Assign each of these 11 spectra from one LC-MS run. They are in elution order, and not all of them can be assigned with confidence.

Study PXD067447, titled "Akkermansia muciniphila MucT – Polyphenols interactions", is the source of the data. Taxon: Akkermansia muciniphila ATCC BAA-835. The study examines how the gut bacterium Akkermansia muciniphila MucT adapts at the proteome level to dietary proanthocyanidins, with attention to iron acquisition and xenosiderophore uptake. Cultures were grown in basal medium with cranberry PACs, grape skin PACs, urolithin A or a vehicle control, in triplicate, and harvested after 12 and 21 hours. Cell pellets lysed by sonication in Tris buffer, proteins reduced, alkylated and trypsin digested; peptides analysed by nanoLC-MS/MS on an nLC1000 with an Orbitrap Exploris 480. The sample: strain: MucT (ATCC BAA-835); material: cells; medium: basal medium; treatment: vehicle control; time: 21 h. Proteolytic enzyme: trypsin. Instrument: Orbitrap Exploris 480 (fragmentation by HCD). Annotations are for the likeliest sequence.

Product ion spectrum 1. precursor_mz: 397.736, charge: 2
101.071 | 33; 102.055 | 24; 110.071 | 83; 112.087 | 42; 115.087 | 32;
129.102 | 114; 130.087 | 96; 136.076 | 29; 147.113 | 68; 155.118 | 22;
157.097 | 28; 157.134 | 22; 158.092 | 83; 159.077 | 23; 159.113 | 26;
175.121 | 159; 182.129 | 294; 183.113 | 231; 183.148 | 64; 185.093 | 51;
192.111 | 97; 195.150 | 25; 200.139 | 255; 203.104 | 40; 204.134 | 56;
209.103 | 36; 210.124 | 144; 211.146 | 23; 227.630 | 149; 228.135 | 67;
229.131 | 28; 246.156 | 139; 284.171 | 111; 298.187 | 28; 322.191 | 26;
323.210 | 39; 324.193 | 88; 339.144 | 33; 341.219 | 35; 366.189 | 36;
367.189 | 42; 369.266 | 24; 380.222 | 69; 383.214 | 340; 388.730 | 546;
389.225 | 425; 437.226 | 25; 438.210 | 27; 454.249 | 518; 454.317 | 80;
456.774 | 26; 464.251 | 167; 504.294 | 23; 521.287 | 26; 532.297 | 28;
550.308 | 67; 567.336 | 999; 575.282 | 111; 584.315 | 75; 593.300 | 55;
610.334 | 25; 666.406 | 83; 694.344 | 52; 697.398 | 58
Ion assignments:
101.071  a1
110.071  imm(H)
112.087  imm(R-17)
158.092  y1-17
175.121  y1
200.139  a2
209.103  internal-AH
210.124  b2-18
227.630  y4^2
228.135  b2
229.131  y2-17
246.156  y2
284.171  y5^2
323.210  b3-18
324.193  b3-17
341.219  b3
366.189  y3-17
383.214  y3
388.730  parent-18^2
389.225  parent-17^2
437.226  y4-17
454.249  y4
550.308  y5-17
567.336  y5
666.406  y6
Call: QVLAHAR
Posterior probability: 99%
Alternative assignments: none close
Mods: none
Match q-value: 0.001

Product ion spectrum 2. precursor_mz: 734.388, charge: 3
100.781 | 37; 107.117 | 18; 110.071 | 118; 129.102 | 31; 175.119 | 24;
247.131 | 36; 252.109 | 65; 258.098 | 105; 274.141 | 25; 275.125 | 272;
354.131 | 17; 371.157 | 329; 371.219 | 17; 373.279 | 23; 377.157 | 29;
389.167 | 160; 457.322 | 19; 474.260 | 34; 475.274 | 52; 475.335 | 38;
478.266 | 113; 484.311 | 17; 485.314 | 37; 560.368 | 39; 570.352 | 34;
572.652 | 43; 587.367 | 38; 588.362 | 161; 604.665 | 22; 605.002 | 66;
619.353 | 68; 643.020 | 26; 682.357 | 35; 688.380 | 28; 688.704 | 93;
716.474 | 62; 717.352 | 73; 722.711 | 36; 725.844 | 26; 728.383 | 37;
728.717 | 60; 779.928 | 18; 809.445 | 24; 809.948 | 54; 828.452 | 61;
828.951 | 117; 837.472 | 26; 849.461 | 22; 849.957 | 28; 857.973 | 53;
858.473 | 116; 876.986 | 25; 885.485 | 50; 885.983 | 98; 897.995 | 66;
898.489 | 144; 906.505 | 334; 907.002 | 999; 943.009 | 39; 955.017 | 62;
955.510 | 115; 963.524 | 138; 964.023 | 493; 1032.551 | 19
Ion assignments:
110.071  imm(H)
175.119  y1
247.131  a2
252.109  internal-HN
275.125  b2
371.157  b3-18
389.167  b3
605.002  y15^3
643.020  y16^3
688.704  y17^3
728.383  parent-18^3
728.717  parent-17^3
809.948  y13^2
849.957  y14-17^2
858.473  y14^2
898.489  y15-17^2
907.002  y15^2
955.510  y16-17^2
964.023  y16^2
1032.551  y17^2
Call: HHNPPPPPPR[+0.9840]PPHRPQWR
Posterior probability: 25%
Alternative assignments: HHNPPPPPPRPPHRPQ[+0.9840]WR, probability 10%
The site of the modification is ambiguous.

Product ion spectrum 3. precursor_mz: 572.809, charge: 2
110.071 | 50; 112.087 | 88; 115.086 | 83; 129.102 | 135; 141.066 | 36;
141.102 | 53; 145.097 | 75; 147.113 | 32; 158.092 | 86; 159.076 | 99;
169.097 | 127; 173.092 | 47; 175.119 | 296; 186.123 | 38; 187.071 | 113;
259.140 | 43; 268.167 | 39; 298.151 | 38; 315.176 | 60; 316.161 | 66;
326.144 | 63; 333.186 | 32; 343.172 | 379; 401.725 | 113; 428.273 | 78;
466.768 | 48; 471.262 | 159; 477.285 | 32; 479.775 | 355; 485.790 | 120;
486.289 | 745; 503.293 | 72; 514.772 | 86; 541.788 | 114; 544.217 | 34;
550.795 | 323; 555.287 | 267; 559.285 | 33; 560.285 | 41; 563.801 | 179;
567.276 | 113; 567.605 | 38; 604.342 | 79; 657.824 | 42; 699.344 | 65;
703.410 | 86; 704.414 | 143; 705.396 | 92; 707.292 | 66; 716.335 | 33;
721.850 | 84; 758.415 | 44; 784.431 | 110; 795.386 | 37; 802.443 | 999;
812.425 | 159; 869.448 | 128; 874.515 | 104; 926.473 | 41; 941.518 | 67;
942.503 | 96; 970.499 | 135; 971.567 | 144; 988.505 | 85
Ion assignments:
112.087  imm(R-17)
158.092  y1-17
159.076  a2
175.119  y1
187.071  b2
259.140  y2-17
315.176  a3
316.161  y3-17
326.144  b3-17
333.186  y3
343.172  b3
401.725  y8^2
471.262  y9-17^2
479.775  y9^2
503.293  y5
563.801  parent-18^2
604.342  y6
699.344  b7
705.396  y7
784.431  y8-18
802.443  y8
812.425  b8
869.448  b9
941.518  y9-17
942.503  a10
970.499  b10
Call: GERPTTGLGTR
Posterior probability: 99%
Alternative assignments: none close
Mods: none
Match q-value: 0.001

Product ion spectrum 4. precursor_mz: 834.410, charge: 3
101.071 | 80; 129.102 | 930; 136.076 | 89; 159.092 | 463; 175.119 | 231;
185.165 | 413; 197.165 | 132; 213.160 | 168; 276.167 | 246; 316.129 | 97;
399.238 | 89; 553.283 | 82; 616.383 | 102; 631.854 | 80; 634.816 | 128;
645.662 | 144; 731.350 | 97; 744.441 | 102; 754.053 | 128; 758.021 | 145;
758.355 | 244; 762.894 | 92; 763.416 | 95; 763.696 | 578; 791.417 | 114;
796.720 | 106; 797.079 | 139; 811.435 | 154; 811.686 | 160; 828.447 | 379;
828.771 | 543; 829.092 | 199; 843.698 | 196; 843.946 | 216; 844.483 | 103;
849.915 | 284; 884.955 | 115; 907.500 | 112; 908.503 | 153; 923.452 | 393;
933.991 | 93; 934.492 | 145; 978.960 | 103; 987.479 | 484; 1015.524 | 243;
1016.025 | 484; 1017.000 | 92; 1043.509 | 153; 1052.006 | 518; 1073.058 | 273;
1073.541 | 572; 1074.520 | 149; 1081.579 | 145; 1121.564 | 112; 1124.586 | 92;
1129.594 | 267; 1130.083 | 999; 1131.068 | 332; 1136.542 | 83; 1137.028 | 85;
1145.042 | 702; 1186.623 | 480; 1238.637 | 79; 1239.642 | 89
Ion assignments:
101.071  imm(Q)
136.076  imm(Y)
159.092  imm(W)
175.119  y1
185.165  a2
213.160  b2
276.167  y2
399.238  b3
553.283  y10^2
634.816  y11^2
762.894  y13^2
763.696  y18^3
796.720  y19^3
849.915  y14^2
923.452  y15^2
978.960  y16-17^2
987.479  y16^2
1052.006  y17^2
1145.042  y18^2
Call: LVWEQFC[+71.0371]QKYSGRLSAEETR
Posterior probability: 90%
Alternative assignments: none close
Mods: propionamide on C7
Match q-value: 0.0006

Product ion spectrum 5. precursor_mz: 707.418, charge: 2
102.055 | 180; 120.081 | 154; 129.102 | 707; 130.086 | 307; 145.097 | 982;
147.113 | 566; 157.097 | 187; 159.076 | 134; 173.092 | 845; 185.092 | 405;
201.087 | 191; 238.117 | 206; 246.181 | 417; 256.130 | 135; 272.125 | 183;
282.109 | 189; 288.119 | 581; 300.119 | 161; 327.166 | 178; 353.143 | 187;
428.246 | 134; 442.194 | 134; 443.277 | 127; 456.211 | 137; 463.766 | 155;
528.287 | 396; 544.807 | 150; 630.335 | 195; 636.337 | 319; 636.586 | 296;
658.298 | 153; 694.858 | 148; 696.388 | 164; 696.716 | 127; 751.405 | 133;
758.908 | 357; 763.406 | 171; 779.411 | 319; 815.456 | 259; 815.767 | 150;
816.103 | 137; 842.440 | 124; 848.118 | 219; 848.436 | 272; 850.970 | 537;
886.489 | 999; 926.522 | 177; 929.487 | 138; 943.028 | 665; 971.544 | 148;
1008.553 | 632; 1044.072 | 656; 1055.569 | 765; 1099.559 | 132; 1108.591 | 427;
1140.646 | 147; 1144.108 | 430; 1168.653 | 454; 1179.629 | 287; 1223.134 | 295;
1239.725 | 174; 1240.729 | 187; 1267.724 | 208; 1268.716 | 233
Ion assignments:
102.055  imm(E)
120.081  imm(F)
129.102  y1-18
130.086  y1-17
147.113  y1
246.181  y2
272.125  internal-AAE
428.246  b7^2
443.277  b3
463.766  b8^2
528.287  b9^2
926.522  b8
1055.569  b9
1168.653  b10
1239.725  a11
1240.729  a11 M+1
1267.724  b11
Call: [+26.0157]-LFRPFPAAELVK
Posterior probability: 45%
Alternative assignments: none close

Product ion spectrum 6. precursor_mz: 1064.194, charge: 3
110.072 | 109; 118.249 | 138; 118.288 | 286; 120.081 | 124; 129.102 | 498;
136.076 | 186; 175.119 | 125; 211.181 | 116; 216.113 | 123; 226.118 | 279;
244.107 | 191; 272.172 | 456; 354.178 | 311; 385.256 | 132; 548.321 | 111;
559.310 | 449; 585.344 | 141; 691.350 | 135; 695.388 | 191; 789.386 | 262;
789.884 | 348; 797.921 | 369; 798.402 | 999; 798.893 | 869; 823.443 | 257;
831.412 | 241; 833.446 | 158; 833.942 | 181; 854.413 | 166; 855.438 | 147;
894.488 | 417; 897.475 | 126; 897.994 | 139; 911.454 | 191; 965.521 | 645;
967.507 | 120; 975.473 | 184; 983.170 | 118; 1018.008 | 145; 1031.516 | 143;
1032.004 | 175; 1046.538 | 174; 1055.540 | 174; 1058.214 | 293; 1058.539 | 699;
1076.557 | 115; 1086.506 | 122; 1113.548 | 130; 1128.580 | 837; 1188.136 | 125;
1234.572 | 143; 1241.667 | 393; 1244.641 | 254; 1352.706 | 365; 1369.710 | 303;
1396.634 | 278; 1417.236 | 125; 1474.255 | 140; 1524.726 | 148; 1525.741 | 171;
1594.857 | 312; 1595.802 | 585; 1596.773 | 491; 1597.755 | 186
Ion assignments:
120.081  imm(F)
136.076  imm(Y)
175.119  y1
216.113  a2
244.107  b2
272.172  y2
385.256  y3
548.321  y4
695.388  y5
789.386  b13-18^2
789.884  b13-17^2
798.402  y13^2
823.443  y6
833.942  y14^2
894.488  y7
897.994  y15^2
965.521  y8
975.473  b16^2
983.170  y24^3
1032.004  b17^2
1058.539  parent-17^3
1086.506  b9
1113.548  b18^2
1128.580  y9
1188.136  y19^2
1241.667  y10
1244.641  y20^2
1352.706  y22^2
1369.710  y11
1396.634  b11
1417.236  y23^2
1474.255  y24^2
1524.726  b12
1525.741  b12 M+1
1595.802  y13
Call: GWNESELNRFYKAPQ[+0.9840]QLYAAQFYIPR
Posterior probability: 70%
Alternative assignments: GWNESELNRFYKAPQQ[+0.9840]LYAAQFYIPR, probability 25%
The site of the modification is ambiguous.

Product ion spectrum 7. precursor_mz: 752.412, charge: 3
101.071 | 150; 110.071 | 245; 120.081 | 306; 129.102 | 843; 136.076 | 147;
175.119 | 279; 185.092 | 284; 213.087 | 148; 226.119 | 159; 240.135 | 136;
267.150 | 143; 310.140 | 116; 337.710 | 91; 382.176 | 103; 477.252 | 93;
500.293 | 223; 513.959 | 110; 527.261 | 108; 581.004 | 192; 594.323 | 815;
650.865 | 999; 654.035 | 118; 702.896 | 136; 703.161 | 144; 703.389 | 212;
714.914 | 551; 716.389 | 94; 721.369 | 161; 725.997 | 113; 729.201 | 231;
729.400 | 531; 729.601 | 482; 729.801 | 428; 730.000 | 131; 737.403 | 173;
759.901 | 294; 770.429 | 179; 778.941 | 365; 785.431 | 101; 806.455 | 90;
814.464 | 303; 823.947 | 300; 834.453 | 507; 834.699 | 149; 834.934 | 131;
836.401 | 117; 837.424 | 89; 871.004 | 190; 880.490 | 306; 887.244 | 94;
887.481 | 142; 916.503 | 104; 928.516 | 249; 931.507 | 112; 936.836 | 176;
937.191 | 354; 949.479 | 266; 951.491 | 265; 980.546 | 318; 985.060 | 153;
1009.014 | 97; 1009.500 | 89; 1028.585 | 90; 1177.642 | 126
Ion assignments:
120.081  imm(F)
136.076  imm(Y)
175.119  y1
267.150  a2
382.176  b3
477.252  b4-18
654.035  y17^3
716.389  y12^2
759.901  y13^2
823.947  y14^2
880.490  y15^2
887.481  y7-17
928.516  y16-17^2
980.546  y17^2
Call: FFSLLKSLGLEDRIYAPER selected as M+1
Posterior probability: 90%
Alternative assignments: none close
Mods: none
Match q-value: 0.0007

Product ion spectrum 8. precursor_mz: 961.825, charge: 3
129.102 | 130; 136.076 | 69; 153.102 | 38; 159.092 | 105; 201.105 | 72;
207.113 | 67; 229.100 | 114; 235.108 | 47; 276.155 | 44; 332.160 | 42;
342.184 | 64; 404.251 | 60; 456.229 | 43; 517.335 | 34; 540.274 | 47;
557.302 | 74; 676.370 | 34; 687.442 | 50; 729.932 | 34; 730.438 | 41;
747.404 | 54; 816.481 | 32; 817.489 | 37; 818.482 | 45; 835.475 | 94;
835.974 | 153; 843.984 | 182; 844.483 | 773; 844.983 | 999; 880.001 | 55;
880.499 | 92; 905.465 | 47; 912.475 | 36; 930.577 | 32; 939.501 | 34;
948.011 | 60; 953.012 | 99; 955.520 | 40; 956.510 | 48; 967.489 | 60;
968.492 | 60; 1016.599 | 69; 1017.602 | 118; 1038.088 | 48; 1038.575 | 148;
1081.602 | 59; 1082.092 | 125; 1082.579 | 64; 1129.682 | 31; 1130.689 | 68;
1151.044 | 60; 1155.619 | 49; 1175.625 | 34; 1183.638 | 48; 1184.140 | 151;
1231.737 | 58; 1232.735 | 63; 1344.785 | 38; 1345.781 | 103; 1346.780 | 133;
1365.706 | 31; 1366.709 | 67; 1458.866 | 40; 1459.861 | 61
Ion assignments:
129.102  y1-18
159.092  imm(W)
818.482  y14^2
1038.575  y18^2
1082.092  y19^2
1155.619  y20^2
1175.625  y21-17^2
1184.140  y21^2
Call: SDWQGFSPLN[+0.9840]DFTGPLLDNLKRHPK
Posterior probability: 35%
Alternative assignments: SDWQGFSPLNDFTGPLLDN[+0.9840]LKRHPK, probability 10%; SDWQGFSPLNDFTGPLLDNLKRHPK selected as M+1, probability 5%

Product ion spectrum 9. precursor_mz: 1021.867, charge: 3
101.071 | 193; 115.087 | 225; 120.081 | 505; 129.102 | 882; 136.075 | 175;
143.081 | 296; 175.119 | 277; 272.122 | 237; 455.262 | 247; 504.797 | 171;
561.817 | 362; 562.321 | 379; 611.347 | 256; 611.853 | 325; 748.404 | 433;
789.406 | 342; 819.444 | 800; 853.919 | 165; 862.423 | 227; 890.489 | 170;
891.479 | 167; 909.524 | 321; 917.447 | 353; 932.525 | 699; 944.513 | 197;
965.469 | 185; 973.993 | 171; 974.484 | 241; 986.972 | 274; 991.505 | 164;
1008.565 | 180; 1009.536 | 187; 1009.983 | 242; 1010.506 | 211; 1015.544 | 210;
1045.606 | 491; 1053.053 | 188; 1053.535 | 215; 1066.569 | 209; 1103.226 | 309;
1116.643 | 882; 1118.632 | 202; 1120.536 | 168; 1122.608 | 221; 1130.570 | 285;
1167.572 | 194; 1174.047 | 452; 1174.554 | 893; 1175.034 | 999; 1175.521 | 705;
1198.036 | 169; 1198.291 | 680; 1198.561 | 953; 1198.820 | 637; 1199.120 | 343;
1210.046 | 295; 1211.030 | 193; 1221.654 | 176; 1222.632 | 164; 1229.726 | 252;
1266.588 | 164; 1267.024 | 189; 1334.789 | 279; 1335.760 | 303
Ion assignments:
101.071  imm(Q)
129.102  y1-18
748.404  y7
819.444  y8
917.447  b16^2
932.525  y9
944.513  b8
965.469  b17-17^2
973.993  b17^2
1015.544  b9
1045.606  y10
1116.643  y11
1130.570  b10
1229.726  y12
Call: SMKLKDQLADMSLDEQIALLASNGMLVK selected as M+1
Posterior probability: 75%
Alternative assignments: SMKLKDQLADMSLDEQ[+0.9840]IALLASNGMLVK, probability 15%
A deamidated peptide is hard to tell from a heavier isotope of the unmodified one.

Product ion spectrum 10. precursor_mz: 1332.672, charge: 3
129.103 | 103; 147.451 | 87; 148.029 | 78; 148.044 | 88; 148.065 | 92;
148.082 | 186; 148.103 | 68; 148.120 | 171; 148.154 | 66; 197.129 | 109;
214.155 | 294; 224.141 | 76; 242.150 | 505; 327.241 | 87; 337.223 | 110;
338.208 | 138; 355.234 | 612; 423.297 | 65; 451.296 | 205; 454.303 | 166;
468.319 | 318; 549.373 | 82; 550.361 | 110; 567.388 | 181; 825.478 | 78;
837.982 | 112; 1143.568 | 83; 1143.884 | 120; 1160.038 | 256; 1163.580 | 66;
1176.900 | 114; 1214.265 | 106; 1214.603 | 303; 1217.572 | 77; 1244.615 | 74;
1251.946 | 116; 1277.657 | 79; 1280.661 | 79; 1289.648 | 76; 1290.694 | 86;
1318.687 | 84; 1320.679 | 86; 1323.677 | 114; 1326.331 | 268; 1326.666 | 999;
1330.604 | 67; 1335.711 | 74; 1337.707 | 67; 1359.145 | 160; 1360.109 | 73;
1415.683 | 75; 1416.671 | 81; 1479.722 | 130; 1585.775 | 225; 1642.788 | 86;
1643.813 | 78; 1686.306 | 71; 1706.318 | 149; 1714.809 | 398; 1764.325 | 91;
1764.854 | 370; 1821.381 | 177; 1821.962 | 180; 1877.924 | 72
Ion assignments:
129.103  y1-18
214.155  a2
224.141  b2-18
242.150  b2
327.241  a3
337.223  b3-18
338.208  b3-17
355.234  b3
451.296  b4-17
468.319  b4
549.373  b5-18
550.361  b5-17
567.388  b5
825.478  b8
1326.666  parent-18^3
1706.318  y32-18^2
1764.854  y33^2
1821.381  y34^2
1877.924  y35^2
Call: QLILVGSNPDKIGLLDN[-17.0265]FCM[+15.9949]GNPEDPAELGRLVECVK
Posterior probability: 15%
Alternative assignments: QLILVGSNPDKIGLLDNFCM[+15.9949]GN[-17.0265]PEDPAELGRLVECVK, probability 15%
The site of the modification is ambiguous.

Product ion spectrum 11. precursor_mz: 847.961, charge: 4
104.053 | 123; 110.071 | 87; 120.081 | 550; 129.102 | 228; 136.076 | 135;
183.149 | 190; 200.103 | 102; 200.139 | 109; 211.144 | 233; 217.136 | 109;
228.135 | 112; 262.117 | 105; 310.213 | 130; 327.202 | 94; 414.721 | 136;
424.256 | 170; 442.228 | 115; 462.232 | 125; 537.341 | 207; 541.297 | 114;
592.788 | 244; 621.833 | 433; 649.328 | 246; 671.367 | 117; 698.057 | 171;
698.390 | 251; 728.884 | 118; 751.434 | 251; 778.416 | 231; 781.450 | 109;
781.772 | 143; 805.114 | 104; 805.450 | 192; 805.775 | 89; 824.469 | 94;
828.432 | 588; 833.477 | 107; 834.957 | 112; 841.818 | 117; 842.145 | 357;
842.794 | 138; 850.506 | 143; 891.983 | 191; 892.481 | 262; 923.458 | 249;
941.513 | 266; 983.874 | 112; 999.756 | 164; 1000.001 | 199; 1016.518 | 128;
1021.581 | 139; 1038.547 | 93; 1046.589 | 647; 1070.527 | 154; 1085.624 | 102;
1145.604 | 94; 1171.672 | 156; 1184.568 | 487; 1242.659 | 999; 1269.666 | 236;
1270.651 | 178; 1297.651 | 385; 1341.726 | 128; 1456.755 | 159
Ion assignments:
120.081  imm(F)
183.149  internal-IP-28
200.139  internal-NI-28
211.144  internal-IP
228.135  internal-NI
262.117  internal-FN
310.213  internal-PLV
327.202  internal-LVN
414.721  y7^2
424.256  internal-PLVN
442.228  internal-NLVD
462.232  b7^2
537.341  internal-PLVNL
592.788  b9^2
621.833  y11^2
649.328  b10^2
671.367  y12^2
698.057  y19^3
698.390  y19^3 M+1
728.884  y13^2
778.416  y14^2
828.432  y7
834.957  y15^2
891.983  y16^2
892.481  y16^2 M+1
923.458  b7
941.513  y8
1046.589  y19^2
1070.527  b8
1145.604  y10
1184.568  b9
1242.659  y11
1297.651  b10
1341.726  y12
1456.755  y13
Call: FIRFC[+71.0371]NAFNIPLVNLVDVPGFLPGKNQER
Posterior probability: 35%
Alternative assignments: none close